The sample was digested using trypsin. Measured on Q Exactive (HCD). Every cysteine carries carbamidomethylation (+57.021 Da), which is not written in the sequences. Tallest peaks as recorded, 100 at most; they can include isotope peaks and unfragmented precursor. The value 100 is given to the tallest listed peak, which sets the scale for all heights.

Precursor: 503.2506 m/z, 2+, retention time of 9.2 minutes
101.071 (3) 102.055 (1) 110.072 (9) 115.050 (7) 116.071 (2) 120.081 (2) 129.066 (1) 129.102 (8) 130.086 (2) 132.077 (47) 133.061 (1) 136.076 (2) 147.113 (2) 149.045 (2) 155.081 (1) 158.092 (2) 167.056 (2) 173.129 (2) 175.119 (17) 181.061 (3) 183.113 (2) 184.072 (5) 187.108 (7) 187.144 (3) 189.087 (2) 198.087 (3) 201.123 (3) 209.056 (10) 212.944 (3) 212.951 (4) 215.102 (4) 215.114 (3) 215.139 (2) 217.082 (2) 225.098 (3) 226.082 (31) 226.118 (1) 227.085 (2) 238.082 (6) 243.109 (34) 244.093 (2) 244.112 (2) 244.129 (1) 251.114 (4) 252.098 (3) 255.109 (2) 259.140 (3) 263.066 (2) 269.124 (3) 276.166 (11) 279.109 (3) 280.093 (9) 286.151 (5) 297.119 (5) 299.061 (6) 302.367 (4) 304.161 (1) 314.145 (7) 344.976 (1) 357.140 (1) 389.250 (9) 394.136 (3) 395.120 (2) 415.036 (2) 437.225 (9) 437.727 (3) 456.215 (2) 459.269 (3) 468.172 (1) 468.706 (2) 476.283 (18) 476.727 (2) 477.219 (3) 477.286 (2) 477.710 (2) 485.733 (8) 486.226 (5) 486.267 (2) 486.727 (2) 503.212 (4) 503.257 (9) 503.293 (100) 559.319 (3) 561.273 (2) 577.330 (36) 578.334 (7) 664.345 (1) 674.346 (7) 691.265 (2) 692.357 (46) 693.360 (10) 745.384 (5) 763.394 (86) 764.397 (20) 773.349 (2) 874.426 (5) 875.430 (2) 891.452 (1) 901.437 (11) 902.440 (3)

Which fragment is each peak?
- 175.12: y1 +R
- 276.17: y2 +T
- 389.25: y3 +I
- 476.28: y4 +S
- 577.33: y5 +T
- 692.36: y6 +D
- 763.39: y7 +A
- 891.45: y8 +Q
- 243.11: b2 +NQ
- 314.15: b3 +A
- 158.09: y1-NH3
- 259.14: y2-NH3
- 559.32: y5-H2O
- 674.35: y6-H2O
- 745.38: y7-H2O
- 874.43: y8-NH3
- 437.23: y8-H2O++
- 225.10: b2-H2O
- 226.08: b2-NH3
- 297.12: b3-NH3
- 215.11: a2
- 286.15: a3
- 173.13: int. SI-CO
- 183.11: int. SI-H2O
- 187.14: int. IT-CO
- 189.09: int. TS
- 201.12: int. SI
- 215.14: int. IT
- 217.08: int. DT
- 101.07: Q immonium
- 227.09: b2-NH3 M+1
- 244.11: b2 M+1
- 437.73: y8-H2O++ M+1
- 477.29: y4 M+1
- 578.33: y5 M+1
- 693.36: y6 M+1
- 764.40: y7 M+1
- 875.43: y8-NH3 M+1

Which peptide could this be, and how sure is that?
NQADTSITR 0.99

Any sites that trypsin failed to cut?
None.

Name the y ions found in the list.
y1, y2, y3, y4, y5, y6, y7 and y8.